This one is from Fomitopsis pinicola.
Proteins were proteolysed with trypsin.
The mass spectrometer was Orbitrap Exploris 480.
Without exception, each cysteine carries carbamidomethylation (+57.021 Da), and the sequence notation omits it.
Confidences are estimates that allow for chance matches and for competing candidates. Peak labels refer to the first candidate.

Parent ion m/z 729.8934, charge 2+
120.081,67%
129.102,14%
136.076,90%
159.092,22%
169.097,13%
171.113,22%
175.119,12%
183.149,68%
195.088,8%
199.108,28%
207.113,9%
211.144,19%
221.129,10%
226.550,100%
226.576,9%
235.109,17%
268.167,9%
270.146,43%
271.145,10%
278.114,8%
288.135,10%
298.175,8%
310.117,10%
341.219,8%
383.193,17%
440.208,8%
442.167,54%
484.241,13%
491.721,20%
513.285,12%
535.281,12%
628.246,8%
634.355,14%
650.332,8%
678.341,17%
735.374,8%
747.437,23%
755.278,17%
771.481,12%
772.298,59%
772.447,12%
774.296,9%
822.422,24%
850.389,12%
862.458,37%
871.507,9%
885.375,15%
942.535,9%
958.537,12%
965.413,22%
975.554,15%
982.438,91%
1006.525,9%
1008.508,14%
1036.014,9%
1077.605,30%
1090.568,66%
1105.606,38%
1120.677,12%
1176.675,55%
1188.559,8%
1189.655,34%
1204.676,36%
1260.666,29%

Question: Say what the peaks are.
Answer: 175.12: y(1), 535.28: y(5), 634.36: y(6), 747.44: y(7), 862.46: y(8), 975.55: y(9), 1090.57: y(10), 1189.66: y(11), 1260.67: y(12), 199.11: b(2), 270.15: b(3), 484.24: b(5), 958.54: y(9)-NH3, 171.11: a(2), 268.17: internal PAV, 383.19: internal PAVD

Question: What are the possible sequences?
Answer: TPAVDIDLVSSVSR, probability 99%

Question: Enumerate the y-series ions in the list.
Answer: y1, y5, y6, y7, y8, y9, y10, y11 and y12.

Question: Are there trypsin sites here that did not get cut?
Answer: Missed sites: 0.

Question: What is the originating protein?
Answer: Histidine biosynthesis trifunctional protein (FOMPIDRAFT_1115473, S8EFG9, Fomitopsis schrenkii), residues 113 to 126.

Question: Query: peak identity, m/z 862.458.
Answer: The identity of the m/z 862.458 peak is y(8): the last 8 residues (DLVSSVSR), charge 1+.